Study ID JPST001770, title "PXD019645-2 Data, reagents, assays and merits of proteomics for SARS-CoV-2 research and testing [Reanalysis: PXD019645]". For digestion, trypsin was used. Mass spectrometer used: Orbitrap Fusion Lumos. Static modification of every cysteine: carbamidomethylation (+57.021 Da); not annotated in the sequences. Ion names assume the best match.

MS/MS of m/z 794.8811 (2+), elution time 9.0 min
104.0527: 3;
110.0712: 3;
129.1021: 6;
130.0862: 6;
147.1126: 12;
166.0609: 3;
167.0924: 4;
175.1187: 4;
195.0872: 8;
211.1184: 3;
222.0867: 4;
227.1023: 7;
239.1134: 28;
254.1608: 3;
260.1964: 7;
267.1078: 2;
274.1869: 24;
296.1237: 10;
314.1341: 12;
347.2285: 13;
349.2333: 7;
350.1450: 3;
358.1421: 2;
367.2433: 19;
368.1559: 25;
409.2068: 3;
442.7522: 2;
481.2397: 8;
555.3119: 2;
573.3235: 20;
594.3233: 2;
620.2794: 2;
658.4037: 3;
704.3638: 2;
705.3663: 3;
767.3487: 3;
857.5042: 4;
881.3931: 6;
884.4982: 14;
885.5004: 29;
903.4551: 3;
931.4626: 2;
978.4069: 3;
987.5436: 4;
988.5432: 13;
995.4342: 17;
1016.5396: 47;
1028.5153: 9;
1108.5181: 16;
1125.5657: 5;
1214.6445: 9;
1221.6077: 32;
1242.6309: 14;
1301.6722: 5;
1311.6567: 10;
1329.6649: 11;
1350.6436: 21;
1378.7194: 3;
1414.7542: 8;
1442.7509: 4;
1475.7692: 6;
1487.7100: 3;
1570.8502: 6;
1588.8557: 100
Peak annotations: 175.12 y1+, 274.19 y2+, 620.28 y5+, 767.35 y6+, 881.39 y7+, 995.43 y8+, 1108.52 y9+, 1221.61 y10+, 1350.64 y11+, 1487.71 y12+, 239.11 b2+, 368.16 b3+, 481.24 b4+, 594.32 b5+, 978.41 y8-NH3+, 350.15 b3-H2O+, 211.12 a2+, 110.07 Imm-H
Sequence: THELLNNFACDVR
Match confidence: 0.99
Also possible: none
PTMs: only the fixed ones; Chemical formula: C67H105N21O22S; Mass error: +0.8 ppm; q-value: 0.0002; Neutral mass: 1587.748 Da